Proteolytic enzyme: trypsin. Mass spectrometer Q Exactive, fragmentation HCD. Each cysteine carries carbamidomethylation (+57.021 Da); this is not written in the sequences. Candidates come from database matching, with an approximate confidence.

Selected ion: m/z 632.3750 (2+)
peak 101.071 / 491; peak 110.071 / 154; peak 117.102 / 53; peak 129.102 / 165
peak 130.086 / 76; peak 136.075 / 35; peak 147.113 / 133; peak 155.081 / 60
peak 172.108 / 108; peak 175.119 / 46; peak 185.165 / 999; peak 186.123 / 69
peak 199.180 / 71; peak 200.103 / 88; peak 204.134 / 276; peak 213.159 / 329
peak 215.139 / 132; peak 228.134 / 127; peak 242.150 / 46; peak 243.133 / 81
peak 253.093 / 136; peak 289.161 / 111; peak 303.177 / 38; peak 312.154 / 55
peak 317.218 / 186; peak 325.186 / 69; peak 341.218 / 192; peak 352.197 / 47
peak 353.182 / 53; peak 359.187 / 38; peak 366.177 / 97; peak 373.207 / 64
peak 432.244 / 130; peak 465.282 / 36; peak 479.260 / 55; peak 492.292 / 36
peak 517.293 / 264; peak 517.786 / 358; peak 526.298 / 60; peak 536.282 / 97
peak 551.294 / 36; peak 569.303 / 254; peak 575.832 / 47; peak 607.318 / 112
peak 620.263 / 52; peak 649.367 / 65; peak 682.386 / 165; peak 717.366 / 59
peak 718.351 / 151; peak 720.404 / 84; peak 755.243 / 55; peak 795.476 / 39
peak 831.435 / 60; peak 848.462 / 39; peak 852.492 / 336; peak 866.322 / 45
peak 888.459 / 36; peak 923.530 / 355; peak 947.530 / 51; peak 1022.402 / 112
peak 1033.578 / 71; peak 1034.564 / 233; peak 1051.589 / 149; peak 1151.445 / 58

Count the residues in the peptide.
It has 12 residues.

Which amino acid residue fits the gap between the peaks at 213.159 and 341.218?
The spacing comes out at 128.059. That corresponds to glutamine (Q), residue mass 128.059.

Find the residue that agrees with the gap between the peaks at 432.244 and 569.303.
The residue mass of histidine (H) is 137.059, which matches the gap of 137.059.

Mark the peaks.
mz,ion
101.071,Q immonium
110.071,H immonium
129.102,y1-H2O
130.086,y1-NH3
147.113,y1
172.108,internal QA-CO
185.165,a2
186.123,y2-H2O
200.103,internal QA
204.134,y2
213.159,b2
228.134,internal VQ
242.150,internal AGL
253.093,internal HD
317.218,y3
341.218,b3
366.177,internal LHD
432.244,y4
479.260,internal LLHD
517.293,y10-H2O^2
517.786,y10-NH3^2
526.298,y10^2
551.294,y5-H2O
569.303,y5
575.832,y11^2
682.386,y6
795.476,y7
852.492,y8
923.530,y9
947.530,b9
1033.578,y10-H2O
1034.564,y10-NH3
1051.589,y10

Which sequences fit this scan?
LVQAGLLHDIGK (prob. 99%)

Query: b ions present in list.
b2, b3 and b9.

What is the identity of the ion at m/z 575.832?
m/z 575.832 is identified as y11^2, representing the last 11 residues (VQAGLLHDIGK), charge 2+.

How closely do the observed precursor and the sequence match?
Theory gives m/z 632.3746; the error is then +0.6 ppm.

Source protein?
Metal dependent phosphohydrolase (Cthe_0898, A3DDV3, Acetivibrio thermocellus), residues 158 to 169.